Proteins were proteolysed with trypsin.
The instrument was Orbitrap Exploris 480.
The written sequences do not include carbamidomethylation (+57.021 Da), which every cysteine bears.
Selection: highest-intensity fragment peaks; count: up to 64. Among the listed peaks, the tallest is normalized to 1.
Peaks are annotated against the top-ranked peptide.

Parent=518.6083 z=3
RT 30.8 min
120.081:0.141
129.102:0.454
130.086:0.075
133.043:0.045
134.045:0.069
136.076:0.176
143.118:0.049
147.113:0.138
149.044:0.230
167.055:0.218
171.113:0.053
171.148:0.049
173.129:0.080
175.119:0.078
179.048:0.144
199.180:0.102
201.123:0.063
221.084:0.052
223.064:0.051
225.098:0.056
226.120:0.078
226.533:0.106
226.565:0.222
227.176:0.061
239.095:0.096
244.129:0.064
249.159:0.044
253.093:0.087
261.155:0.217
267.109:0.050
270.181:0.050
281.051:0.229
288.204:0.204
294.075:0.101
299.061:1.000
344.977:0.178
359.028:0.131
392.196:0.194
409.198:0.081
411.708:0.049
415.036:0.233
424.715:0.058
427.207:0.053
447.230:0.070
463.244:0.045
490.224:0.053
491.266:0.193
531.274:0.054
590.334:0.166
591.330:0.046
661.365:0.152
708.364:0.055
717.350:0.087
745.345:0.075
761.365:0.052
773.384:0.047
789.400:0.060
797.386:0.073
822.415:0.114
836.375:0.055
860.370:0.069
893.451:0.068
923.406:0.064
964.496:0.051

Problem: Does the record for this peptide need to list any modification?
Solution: No, there is none to report.

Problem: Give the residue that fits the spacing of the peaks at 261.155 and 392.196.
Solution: Measured gap 131.041 versus residue mass 131.040: a match to methionine (M).

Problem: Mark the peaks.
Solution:
* 147.113 = y(1)
* 261.155 = y(2)
* 392.196 = y(3)
* 491.266 = y(4)
* 590.334 = y(5)
* 661.365 = y(6)
* 531.274 = y(10)++
* 227.176 = b(2)
* 708.364 = b(6)
* 822.415 = b(7)
* 411.708 = b(7)++
* 893.451 = b(8)
* 447.230 = b(8)++
* 964.496 = b(9)
* 129.102 = y(1)-H2O
* 130.086 = y(1)-NH3
* 244.129 = y(2)-NH3
* 199.180 = a(2)
* 270.181 = int(AVV)

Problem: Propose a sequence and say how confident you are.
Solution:
- LLEHSQNAAVVMNK (confidence 99%)

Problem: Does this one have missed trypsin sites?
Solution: Count: 0.

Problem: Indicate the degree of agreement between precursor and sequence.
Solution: With a calculated m/z of 518.6083, the error comes to -0.1 ppm.

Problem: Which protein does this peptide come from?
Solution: MFS transporter (CBS1_09260, A0AAE5XCX0), residues 198 to 211.